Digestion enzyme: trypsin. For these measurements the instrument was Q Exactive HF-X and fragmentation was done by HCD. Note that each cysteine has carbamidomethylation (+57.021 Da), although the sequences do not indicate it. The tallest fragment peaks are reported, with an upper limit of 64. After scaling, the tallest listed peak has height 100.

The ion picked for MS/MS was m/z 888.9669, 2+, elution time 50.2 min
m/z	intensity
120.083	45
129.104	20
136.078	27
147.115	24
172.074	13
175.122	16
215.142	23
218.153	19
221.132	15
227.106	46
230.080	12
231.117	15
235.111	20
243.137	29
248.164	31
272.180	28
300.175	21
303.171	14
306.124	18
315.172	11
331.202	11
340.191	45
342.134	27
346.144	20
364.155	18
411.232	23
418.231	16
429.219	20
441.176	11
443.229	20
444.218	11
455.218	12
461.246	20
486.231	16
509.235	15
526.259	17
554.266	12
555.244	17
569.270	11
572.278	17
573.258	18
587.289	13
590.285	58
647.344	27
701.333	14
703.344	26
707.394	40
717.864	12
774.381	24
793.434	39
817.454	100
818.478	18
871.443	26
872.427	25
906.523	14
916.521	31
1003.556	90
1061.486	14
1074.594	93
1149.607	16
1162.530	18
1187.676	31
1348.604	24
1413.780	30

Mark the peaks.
{"y(1)": 147.12, "y(2)": 218.15, "y(4)": 418.23, "y(6)": 647.34, "y(8)": 817.45, "y(9)": 916.52, "y(10)": 1003.56, "y(11)": 1074.59, "y(12)": 1187.68, "y(14)": 1413.78, "y(14)^2": 707.39, "b(3)": 364.16, "b(6)": 703.34, "b(7)": 774.38, "y(1)-18": 129.10, "b(2)-18": 231.12, "b(3)-18": 346.14, "a(2)": 221.13, "internal ASVG": 315.17, "internal PEL": 340.19, "internal DPE": 342.13, "internal PELA": 411.23, "internal DPEL": 455.22, "immonium F": 120.08}

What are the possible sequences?
FTDPELASVGLTQAEAK [0.99]

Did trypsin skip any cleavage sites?
No, none.